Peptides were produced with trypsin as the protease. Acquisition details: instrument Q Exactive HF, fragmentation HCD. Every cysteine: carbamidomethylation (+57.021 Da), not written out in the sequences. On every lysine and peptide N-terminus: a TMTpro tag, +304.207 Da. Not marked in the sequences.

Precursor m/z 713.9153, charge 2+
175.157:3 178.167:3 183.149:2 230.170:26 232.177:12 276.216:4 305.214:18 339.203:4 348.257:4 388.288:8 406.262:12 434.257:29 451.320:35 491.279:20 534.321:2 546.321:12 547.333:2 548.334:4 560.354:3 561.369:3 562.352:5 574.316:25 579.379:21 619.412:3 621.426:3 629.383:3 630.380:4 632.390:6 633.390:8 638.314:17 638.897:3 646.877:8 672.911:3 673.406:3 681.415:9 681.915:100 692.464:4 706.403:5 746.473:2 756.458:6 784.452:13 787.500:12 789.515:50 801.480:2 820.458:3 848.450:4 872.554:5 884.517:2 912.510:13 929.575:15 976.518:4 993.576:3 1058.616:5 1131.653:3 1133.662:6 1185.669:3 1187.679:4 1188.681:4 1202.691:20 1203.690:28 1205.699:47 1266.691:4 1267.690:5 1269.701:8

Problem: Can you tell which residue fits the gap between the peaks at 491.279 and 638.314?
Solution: Observed 147.035, residue mass 147.035, matched to methionine (M) with oxidation.

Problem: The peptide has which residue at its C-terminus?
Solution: Lysine, i.e. K.

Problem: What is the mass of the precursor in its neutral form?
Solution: 1425.816 Da, obtained as 2 × (m/z − 1.00728).

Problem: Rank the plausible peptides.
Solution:
* EGM[Oxidation]PLQK (99%)

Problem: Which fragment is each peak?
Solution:
m/z 305.21: tag ion
m/z 339.20: internal PLQ
m/z 406.26: a1
m/z 434.26: b1
m/z 451.32: y1
m/z 491.28: b2
m/z 561.37: y2-18
m/z 562.35: y2-17
m/z 574.32: b3-64
m/z 579.38: y2
m/z 638.31: b3
m/z 681.92: precursor-64^2
m/z 692.46: y3
m/z 784.45: b5-64
m/z 789.52: y4
m/z 820.46: a5
m/z 848.45: b5
m/z 872.55: y5-64
m/z 912.51: b6-64
m/z 929.58: y6-64
m/z 976.52: b6
m/z 993.58: y6

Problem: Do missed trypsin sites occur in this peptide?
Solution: No missed cleavages.

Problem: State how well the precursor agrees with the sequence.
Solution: Calculation gives m/z 713.9146, hence an error of +1.0 ppm.